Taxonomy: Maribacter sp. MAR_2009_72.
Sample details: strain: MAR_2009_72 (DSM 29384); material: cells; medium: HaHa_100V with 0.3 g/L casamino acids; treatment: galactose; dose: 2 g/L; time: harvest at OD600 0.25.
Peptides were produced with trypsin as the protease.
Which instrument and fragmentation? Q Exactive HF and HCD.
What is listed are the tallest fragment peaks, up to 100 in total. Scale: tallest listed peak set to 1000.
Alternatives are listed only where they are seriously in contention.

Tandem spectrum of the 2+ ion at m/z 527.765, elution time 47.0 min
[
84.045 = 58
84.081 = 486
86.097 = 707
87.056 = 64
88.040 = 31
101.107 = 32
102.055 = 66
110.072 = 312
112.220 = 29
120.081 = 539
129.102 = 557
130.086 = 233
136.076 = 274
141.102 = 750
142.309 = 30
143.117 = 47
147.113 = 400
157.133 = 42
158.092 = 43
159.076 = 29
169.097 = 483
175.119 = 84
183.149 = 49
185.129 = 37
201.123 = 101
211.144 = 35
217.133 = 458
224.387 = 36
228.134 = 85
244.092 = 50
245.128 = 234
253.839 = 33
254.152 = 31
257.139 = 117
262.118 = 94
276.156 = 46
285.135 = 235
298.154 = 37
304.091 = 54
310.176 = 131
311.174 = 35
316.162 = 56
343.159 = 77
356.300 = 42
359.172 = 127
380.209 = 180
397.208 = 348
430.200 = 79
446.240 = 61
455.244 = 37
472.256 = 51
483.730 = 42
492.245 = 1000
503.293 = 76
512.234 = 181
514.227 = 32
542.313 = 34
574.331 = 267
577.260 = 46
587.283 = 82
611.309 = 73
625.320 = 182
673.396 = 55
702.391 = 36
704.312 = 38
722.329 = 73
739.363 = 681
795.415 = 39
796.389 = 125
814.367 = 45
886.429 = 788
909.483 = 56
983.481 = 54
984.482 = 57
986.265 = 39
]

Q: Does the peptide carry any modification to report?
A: No reportable modification.

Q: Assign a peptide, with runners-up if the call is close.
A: APFNLDSYK (0.99)

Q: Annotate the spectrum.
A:
147.113,y1 +K
310.176,y2 +Y
397.208,y3 +S
512.234,y4 +D
625.320,y5 +L
739.363,y6 +N
886.429,y7 +F
983.481,y8 +P
492.245,y8++
169.097,b2 +AP
316.162,b3 +F
129.102,y1-H2O
130.086,y1-NH3
722.329,y6-NH3
483.730,y8-NH3++
298.154,b3-H2O
141.102,a2
217.133,PF-CO internal
228.134,NL internal
245.128,PF internal
262.118,FN internal
343.159,NLD internal
359.172,PFN internal
472.256,PFNL internal
587.283,PFNLD internal
84.081,imm. K-NH3
86.097,imm. L/I
87.056,imm. N
88.040,imm. D
101.107,imm. K
120.081,imm. F
136.076,imm. Y
984.482,y8 M+1

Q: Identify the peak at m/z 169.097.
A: Ion b2 is the peak at m/z 169.097: the first 2 residues (AP), charge 1+.